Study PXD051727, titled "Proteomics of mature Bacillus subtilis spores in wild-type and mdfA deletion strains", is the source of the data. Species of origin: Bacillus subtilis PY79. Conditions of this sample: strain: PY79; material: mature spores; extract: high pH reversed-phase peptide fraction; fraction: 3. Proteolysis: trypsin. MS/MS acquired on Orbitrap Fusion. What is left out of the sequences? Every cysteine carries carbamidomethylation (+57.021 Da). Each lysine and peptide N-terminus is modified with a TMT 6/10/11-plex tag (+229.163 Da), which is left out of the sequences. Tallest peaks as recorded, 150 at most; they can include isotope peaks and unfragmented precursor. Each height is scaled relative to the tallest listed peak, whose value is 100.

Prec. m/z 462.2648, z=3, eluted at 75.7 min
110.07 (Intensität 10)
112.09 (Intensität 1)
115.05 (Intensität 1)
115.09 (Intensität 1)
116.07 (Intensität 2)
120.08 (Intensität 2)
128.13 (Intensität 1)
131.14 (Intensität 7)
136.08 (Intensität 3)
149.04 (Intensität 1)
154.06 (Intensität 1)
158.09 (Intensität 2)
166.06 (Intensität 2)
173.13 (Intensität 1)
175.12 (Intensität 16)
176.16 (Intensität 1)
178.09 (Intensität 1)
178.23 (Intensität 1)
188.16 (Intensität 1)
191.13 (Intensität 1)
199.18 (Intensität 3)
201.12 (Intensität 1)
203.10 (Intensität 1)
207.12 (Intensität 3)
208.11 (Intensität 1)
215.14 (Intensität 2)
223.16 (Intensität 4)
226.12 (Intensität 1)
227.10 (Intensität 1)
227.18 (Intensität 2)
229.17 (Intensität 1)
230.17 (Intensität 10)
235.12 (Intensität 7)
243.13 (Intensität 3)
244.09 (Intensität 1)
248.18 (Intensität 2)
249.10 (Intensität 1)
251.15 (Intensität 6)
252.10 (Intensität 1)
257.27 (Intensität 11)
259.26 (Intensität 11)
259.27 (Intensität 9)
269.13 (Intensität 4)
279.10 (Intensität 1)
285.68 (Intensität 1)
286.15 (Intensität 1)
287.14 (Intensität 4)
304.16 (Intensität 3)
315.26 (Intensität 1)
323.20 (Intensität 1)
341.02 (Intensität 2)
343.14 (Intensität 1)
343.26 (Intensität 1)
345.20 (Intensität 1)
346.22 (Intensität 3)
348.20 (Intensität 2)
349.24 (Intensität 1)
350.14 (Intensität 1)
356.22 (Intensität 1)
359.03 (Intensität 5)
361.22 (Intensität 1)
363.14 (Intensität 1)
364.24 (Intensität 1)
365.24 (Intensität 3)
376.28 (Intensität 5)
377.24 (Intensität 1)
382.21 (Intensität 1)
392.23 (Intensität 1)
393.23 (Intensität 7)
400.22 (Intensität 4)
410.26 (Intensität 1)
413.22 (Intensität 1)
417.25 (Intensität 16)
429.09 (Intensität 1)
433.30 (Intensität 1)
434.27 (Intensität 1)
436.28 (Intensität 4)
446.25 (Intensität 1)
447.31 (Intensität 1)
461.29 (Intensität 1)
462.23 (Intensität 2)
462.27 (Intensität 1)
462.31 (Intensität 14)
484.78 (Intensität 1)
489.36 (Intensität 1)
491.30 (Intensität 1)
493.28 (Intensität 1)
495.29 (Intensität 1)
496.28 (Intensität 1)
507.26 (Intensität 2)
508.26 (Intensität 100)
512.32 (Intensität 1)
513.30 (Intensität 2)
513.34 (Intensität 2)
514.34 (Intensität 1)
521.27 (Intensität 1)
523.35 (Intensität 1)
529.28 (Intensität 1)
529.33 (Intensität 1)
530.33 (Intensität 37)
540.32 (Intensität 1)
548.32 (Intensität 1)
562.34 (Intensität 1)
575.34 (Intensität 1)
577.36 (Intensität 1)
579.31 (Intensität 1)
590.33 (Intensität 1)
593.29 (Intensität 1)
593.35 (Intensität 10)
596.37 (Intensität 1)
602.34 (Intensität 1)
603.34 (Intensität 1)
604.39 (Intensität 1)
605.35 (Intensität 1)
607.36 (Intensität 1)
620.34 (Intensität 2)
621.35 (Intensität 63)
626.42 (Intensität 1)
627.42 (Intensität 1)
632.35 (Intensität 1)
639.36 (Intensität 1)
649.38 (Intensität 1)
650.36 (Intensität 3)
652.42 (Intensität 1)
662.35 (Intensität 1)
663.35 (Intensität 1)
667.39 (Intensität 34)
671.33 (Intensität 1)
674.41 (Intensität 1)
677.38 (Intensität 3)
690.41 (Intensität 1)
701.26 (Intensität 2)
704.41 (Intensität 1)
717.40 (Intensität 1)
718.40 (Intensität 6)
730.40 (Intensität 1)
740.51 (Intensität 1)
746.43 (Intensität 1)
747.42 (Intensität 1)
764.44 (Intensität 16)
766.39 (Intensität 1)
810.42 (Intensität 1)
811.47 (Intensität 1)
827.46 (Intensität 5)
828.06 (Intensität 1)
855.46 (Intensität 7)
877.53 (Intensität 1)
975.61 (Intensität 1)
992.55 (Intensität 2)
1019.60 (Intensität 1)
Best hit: YDLPHLLER, 99%
Mods: only the fixed ones
Formula: C61[13C]4H102N15[15N]O17
Calculated monoisotopic mass: 1383.7713 Da
Precursor mass error: +0.9 ppm
Explained intensity: 76%
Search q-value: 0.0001
Species: Bacillus subtilis
Observed mass: 1383.773 Da
Residues whose order the peaks leave open: none
Peak annotations:
110.07 H immonium
112.09 R-NH3 immonium
128.13 tag reporter
131.14 tag reporter
136.08 Y immonium
158.09 y1-NH3+
175.12 y1+
199.18 LL-CO internal
207.12 PH-CO internal
215.14 LE-CO internal
223.16 HL-CO internal
227.18 LL internal
230.17 intact tag
235.12 PH internal
243.13 LE internal
251.15 HL internal
286.15 y2-H2O+
287.14 y2-NH3+
304.16 y2+
348.20 LPH internal
356.22 LLE internal
364.24 HLL internal
365.24 a1+
393.23 b1+
400.22 y3-NH3+
417.25 y3+
461.29 LPHL internal
462.27 p+++
484.78 b6++
493.28 HLLE internal
508.26 b2+
512.32 y4-H2O+
513.30 y4-NH3+
530.33 y4+
590.33 PHLLE internal
593.35 a3+
621.35 b3+
649.38 y5-H2O+
650.36 y5-NH3+
667.39 y5+
690.41 a4+
718.40 b4+
746.43 y6-H2O+
747.42 y6-NH3+
764.44 y6+
827.46 a5+
855.46 b5+
877.53 y7+
992.55 y8+